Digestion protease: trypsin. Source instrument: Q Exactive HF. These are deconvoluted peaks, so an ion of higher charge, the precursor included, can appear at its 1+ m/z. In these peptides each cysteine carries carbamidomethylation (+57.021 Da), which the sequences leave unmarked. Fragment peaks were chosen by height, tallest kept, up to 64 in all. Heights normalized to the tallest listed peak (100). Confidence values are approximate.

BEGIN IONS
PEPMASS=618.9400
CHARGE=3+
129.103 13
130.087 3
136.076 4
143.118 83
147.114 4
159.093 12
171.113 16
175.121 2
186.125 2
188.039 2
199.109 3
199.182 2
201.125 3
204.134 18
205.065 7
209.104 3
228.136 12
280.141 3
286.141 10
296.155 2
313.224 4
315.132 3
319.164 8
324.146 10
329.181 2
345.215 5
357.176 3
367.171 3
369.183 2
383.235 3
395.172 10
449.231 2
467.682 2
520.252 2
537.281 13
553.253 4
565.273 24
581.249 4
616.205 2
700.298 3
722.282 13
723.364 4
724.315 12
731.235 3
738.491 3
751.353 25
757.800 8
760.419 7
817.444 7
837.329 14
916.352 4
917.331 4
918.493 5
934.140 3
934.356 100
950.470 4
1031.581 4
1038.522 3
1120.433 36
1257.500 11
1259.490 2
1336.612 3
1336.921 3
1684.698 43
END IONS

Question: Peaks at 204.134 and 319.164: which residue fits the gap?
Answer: The two peaks differ by 115.030; this matches aspartate (D), residue mass 115.027.

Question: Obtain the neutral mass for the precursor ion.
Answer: Taking the proton mass 1.00728 off the m/z and then multiplying by 3 gives 1853.798 Da.

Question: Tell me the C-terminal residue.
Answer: Lysine, written K.

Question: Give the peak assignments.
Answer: 129.103 -> y1-H2O, 130.087 -> y1-NH3, 143.118 -> a2, 147.114 -> y1, 159.093 -> W immonium, 171.113 -> b2, 186.125 -> y2-H2O, 204.134 -> y2, 209.104 -> int. AH, 228.136 -> b3, 280.141 -> int. AAH, 286.141 -> int. GID, 319.164 -> y3, 324.146 -> int. HW, 357.176 -> int. GIDA, 467.682 -> y8²⁺, 616.205 -> int. PDNCE, 700.298 -> y12²⁺, 722.282 -> y6, 731.235 -> int. PDNCED, 757.800 -> y13²⁺, 916.352 -> y8-H2O, 917.331 -> y8-NH3, 934.356 -> y8, 1120.433 -> y9, 1257.500 -> y10, 1684.698 -> y15

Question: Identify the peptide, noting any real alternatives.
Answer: GIGIDAAHWPDNCEDGK
P(correct): 0.99

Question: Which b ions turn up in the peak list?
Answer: b2 and b3.